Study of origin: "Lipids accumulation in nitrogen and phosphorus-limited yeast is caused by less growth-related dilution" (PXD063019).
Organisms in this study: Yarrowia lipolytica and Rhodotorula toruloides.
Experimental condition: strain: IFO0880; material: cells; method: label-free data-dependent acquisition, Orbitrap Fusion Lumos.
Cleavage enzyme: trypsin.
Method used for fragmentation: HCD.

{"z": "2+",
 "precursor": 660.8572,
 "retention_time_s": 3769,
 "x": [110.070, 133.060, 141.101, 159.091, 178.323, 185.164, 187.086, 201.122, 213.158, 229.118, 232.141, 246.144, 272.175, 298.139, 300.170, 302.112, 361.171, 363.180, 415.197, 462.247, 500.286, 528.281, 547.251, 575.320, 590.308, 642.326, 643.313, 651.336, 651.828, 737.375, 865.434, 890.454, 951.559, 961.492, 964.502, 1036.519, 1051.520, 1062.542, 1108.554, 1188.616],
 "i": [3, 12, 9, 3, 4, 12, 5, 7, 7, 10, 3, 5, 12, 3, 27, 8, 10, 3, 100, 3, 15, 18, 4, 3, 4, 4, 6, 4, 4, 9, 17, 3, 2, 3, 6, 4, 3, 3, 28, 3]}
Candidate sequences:
- VLGSVQFQVMGR [0.99]
Molecular formula: C58H97N17O16S
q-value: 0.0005
Observed mass: 1319.700 Da
Annotated peaks:
a2 185.164
b2 213.158
y2 232.141
y3 363.180
y4 462.247
y5 590.308
y6 737.375
y7 865.434
y8 964.502
y10 1108.554